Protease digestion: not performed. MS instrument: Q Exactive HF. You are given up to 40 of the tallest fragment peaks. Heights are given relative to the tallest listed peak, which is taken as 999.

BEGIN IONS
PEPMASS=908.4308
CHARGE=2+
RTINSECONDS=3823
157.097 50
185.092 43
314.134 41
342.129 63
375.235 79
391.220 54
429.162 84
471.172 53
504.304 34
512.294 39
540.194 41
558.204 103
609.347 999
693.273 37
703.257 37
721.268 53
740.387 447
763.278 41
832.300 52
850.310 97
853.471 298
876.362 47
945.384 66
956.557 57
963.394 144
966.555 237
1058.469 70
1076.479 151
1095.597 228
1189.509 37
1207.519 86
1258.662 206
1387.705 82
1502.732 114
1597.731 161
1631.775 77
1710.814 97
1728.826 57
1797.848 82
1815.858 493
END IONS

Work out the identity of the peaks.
{"375.235": "y3", "512.294": "y4", "609.347": "y5", "740.387": "y6", "853.471": "y7", "966.555": "y8", "1095.597": "y9", "1258.662": "y10", "1387.705": "y11", "1502.732": "y12", "1631.775": "y13", "1728.826": "y14", "185.092": "b2", "314.134": "b3", "429.162": "b4", "558.204": "b5", "721.268": "b6", "850.310": "b7", "963.394": "b8", "1076.479": "b9", "1207.519": "b10", "1597.731": "b13", "1710.814": "b14", "540.194": "b5-H2O", "703.257": "b6-H2O", "832.300": "b7-H2O", "945.384": "b8-H2O", "1058.469": "b9-H2O", "1189.509": "b10-H2O", "157.097": "a2", "693.273": "a6", "1815.858": "precursor", "342.129": "int. PED", "391.220": "int. PHR", "471.172": "int. PEDE", "504.304": "int. PHRI", "763.278": "int. PEDEYE"}

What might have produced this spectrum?
SPEDEYELLMPHRIS
How sure: 99%